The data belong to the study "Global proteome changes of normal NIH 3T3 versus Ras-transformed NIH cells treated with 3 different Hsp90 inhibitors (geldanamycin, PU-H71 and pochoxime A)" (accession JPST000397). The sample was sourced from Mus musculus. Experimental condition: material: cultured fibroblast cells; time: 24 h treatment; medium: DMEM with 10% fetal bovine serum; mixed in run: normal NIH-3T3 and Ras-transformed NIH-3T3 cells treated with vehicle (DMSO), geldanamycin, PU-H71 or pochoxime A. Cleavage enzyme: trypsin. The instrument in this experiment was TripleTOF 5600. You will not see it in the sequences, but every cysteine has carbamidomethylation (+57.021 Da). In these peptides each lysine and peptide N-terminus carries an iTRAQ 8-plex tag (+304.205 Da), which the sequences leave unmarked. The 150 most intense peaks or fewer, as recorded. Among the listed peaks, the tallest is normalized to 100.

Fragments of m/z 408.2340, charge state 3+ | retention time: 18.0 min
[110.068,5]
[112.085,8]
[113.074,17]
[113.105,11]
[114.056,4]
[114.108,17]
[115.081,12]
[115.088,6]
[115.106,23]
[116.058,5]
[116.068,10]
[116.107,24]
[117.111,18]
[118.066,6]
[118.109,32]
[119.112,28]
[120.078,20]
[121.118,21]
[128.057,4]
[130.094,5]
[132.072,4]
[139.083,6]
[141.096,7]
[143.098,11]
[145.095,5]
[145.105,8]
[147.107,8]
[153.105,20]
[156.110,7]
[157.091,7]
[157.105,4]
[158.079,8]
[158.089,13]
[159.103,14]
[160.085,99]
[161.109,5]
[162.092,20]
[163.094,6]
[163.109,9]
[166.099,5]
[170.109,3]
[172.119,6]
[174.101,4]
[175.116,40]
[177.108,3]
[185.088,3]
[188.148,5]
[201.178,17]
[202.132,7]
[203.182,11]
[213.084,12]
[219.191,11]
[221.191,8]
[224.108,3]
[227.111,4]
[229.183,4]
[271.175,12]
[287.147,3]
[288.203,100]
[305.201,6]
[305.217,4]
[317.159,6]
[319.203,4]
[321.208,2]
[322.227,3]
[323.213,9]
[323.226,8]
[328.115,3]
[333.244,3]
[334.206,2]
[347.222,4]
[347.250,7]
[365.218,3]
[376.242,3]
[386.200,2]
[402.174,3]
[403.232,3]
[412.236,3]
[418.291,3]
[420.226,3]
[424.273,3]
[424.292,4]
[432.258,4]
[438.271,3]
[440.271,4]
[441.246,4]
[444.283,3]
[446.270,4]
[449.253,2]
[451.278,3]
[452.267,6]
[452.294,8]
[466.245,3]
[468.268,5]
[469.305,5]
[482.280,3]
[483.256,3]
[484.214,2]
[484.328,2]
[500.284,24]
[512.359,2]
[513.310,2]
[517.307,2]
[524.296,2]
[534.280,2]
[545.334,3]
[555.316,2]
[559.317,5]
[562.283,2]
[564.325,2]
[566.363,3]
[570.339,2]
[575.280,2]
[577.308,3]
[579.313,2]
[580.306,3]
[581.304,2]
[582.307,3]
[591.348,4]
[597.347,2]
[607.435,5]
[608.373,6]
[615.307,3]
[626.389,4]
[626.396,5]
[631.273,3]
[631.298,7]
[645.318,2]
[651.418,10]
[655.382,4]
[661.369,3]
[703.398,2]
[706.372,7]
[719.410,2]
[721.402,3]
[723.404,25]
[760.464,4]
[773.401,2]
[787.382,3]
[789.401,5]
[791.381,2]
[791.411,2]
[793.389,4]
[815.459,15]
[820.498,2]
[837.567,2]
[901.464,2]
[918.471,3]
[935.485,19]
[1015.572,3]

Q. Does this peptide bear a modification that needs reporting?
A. No reportable modification.

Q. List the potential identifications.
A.
  FRDPDLR (99%)

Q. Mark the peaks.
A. 288.203 y2, 175.116 y1, 118.109 reporter ion, 119.112 reporter ion, 723.404 b3, 116.107 reporter ion, 500.284 y4, 115.106 reporter ion, 121.118 reporter ion, 935.485 b5, 117.111 reporter ion, 114.108 reporter ion, 158.089 y1-NH3, 271.175 y2-NH3, 113.105 reporter ion, 112.085 Imm-R-NH3, 706.372 b3-NH3, 608.373 b2, 424.292 a1, 591.348 b2-NH3, 403.232 y3, 615.307 y5, 328.115 internal DPD, 483.256 y4-NH3, 482.280 y4-H2O, 918.471 b5-NH3, 386.200 y3-NH3, 484.214 internal RDPD